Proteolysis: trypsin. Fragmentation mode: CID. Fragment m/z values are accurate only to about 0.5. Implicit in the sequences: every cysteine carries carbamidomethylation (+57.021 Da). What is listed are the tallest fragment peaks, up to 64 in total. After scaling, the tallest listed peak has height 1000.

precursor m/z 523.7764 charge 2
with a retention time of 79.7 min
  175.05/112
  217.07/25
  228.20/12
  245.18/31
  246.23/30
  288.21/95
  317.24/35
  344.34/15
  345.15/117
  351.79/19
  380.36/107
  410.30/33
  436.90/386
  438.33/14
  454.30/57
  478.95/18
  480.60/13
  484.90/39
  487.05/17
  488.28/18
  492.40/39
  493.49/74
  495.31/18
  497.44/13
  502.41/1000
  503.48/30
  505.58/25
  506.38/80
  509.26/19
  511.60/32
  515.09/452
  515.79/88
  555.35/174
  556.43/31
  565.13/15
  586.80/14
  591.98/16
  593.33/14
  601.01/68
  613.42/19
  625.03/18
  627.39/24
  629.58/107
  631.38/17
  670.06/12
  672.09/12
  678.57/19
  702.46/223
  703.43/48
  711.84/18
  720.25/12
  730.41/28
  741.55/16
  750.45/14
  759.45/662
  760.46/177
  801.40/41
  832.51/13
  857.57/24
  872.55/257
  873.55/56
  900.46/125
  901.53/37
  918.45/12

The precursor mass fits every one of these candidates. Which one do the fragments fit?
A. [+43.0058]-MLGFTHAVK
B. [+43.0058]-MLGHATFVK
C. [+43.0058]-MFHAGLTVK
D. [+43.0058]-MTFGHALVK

A; [+43.0058]-MLGFTHAVK.

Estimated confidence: high
Assignments:
- b1, 175.05
- y2, 246.23
- b2, 288.21
- b3, 345.15
- y7++, 380.36
- y8++, 436.90
- y4, 454.30
- precursor-H2O++, 515.09
- y5, 555.35
- y5 M+1, 556.43
- y6, 702.46
- y6 M+1, 703.43
- b6, 730.41
- y7, 759.45
- y7 M+1, 760.46
- b7, 801.40
- y8, 872.55
- y8 M+1, 873.55
- b8, 900.46
- b8 M+1, 901.53